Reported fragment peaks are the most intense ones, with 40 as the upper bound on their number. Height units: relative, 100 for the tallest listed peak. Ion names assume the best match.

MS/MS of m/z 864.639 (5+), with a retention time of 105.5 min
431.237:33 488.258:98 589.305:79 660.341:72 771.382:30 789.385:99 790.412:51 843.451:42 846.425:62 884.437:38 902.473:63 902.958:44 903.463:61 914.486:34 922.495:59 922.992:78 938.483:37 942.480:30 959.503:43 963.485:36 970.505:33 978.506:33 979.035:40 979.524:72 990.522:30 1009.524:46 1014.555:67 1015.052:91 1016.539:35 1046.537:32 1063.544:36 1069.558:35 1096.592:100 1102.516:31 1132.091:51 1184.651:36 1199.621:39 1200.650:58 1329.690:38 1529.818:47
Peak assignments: 431.24 y5, 488.26 y6 +G, 589.31 y7 +T, 660.34 y8 +A, 789.39 y9 +E, 902.47 y10 +L, 1200.65 y13 +NAL, 963.49 y20²⁺, 846.43 b14²⁺, 902.96 b15²⁺ +I, 959.50 b16²⁺ +L, 771.38 y9-H2O, 1069.56 y12-NH3, 903.46 b15²⁺ 13C
Proposed sequence: VEFPEARIYEETLNILLYEAQDGRGPDNALLEATGGAAGR
Chance of being right: 90%
Alternative assignments: none
Monoisotopic mass: 4318.1506 Da
Explained intensity: 40%
Bond coverage: 11 of 39
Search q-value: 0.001
Source protein: BTB/POZ domain-containing adapter for CUL3-mediated RhoA degradation protein 3 (Kctd10, Q922M3)
Protein's organism: Mus musculus
Residues the ladder does not order: V1-N14, L17-A20, Q21-D27, N28-L30, G36-R40

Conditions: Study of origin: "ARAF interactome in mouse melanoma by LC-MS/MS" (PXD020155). Sample from Mus musculus. Conditions of this sample: strain: NRAS-mutated mouse melanoma cells; material: cultured melanoma cells; medium: HAM F-12 with 10% fetal bovine serum; extract: anti-ARAF immunoprecipitation, on-bead tryptic digest. The sample was digested using trypsin. Instrument used: Q Exactive HF-X. Fragmentation used: HCD.